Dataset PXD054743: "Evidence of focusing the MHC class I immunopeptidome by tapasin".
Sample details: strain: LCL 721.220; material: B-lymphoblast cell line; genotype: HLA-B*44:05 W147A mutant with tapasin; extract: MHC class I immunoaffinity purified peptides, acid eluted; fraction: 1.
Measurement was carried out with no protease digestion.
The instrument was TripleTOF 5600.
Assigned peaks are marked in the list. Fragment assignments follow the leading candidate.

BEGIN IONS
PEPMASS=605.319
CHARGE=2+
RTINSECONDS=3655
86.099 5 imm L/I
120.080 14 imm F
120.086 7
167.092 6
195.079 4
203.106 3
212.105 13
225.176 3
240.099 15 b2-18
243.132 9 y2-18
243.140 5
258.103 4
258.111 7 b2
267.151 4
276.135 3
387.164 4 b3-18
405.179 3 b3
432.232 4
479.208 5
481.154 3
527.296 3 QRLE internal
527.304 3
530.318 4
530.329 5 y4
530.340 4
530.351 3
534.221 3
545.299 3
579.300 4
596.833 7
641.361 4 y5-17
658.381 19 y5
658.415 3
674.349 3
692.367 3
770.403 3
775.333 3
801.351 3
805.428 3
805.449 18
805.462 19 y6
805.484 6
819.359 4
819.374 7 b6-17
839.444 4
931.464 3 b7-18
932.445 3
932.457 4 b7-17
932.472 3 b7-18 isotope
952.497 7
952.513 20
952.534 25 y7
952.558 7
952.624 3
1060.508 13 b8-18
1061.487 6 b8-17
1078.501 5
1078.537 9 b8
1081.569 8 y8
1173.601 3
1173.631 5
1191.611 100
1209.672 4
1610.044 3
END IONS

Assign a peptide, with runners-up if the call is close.
1) QEFFQRLEL (0.99)

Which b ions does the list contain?
b2, b3 and b8.

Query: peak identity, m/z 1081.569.
It is y8 at m/z 1081.569: the last 8 residues (EFFQRLEL), charge 1+.

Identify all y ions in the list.
y4, y5, y6, y7 and y8.